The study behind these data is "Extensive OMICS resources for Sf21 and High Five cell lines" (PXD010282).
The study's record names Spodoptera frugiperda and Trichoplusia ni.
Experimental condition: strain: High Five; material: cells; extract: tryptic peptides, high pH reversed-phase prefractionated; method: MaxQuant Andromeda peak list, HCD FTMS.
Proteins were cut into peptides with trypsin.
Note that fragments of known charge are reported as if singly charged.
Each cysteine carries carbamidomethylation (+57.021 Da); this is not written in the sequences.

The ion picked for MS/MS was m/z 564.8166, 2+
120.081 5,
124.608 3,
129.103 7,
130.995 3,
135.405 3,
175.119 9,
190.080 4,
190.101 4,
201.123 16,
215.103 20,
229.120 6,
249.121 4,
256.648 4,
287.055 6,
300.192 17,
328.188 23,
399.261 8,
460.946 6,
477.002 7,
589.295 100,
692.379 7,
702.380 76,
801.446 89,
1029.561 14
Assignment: VN(deam)LVLPTTDR (confident)
Modifications: deamidation on N2 | Formula: C49H85N13O17 | Calculated mass: 1127.6186 Da | Precursor mass error: +0.0 ppm | Species: Trichoplusia ni | Precursor neutral mass: 1127.619 Da
Interpreted peaks:
* 175.119 = y1
* 589.295 = y5
* 702.380 = y6
* 801.446 = y7
* 1029.561 = y9
* 215.103 = b2
* 328.188 = b3
* 300.192 = a3
* 201.123 = internal N(deam)L-CO
* 229.120 = internal N(deam)L